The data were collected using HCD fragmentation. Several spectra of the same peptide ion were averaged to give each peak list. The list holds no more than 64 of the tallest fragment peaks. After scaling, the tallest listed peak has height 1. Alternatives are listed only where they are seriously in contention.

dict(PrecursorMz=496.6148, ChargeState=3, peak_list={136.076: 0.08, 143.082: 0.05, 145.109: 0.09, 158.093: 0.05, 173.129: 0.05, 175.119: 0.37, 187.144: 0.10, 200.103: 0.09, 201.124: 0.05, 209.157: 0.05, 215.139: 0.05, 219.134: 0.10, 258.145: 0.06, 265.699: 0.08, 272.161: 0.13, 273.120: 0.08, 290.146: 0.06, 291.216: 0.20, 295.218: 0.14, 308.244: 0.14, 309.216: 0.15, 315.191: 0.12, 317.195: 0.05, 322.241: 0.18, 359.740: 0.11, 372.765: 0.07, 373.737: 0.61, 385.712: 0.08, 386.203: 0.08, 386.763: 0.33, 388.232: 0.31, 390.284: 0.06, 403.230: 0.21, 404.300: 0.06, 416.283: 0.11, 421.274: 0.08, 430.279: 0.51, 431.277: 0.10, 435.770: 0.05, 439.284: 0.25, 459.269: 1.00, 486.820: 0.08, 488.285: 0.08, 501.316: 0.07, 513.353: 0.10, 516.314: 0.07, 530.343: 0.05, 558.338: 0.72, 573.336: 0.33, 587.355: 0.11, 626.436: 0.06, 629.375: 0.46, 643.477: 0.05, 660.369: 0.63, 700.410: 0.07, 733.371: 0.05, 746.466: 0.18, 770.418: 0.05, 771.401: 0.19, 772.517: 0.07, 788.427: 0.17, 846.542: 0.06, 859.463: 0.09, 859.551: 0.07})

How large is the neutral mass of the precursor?
First m/z − 1.00728, then × 3: 1486.823 Da.

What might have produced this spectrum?
  (+144.10)-TAAAVAAQSGILDR (99%)

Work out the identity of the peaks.
ion	m/z
b4	459.269
b5	558.338
y6	660.369
b6	629.375
y1	175.119
y5	573.336
b3	388.232
y3	403.230
y7-NH3	771.401
y7	788.427
a4	431.277
intact tag	145.109
y8	859.463
int AQ	200.103
y2-NH3	273.120
y7-H2O++	385.712
y3-NH3	386.203
y4	516.314
b7	700.410
y2	290.146
int SGI	258.145
b2	317.195
y7-H2O	770.418
a5	530.343
int AA	143.082
y1-NH3	158.093